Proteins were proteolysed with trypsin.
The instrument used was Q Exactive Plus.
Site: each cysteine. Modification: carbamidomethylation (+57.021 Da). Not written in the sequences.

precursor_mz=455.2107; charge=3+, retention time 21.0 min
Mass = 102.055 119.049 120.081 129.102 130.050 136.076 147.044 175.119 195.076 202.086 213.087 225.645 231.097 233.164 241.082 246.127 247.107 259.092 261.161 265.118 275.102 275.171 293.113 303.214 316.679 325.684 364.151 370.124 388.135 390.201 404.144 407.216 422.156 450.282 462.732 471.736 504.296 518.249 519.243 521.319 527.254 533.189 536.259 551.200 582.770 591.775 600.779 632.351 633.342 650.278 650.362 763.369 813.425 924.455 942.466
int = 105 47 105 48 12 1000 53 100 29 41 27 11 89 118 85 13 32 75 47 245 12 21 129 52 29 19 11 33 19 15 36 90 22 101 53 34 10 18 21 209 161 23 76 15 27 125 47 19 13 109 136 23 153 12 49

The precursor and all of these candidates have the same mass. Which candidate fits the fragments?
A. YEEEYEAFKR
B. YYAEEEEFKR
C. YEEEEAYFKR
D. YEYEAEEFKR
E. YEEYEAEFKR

The answer is YEEEYEAFKR, option A. b and y ions with a match: 17 for A, 6 for B, 13 for C, 8 for D and 13 for E.

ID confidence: almost certain
Explained peaks:
102.055 imm E
120.081 imm F
136.076 imm Y
175.119 y1
225.645 y3(2+)
231.097 EE-CO internal
241.082 EE-H2O internal
259.092 EE internal
261.161 y4(2+)
265.118 a2
275.102 b2-H2O
293.113 b2
303.214 y2
316.679 y5-H2O(2+)
325.684 y5(2+)
364.151 YEA internal
370.124 EEE-H2O internal
388.135 EEE internal
404.144 b3-H2O
407.216 y6(2+)
422.156 b3
450.282 y3
462.732 y7-H2O(2+)
471.736 y7(2+)
504.296 y4-NH3
521.319 y4
527.254 y8-H2O(2+)
533.189 b4-H2O
536.259 y8(2+)
551.200 b4
591.775 y9-H2O(2+)
600.779 y9(2+)
632.351 y5-H2O
650.362 y5
813.425 y6
924.455 y7-H2O
942.466 y7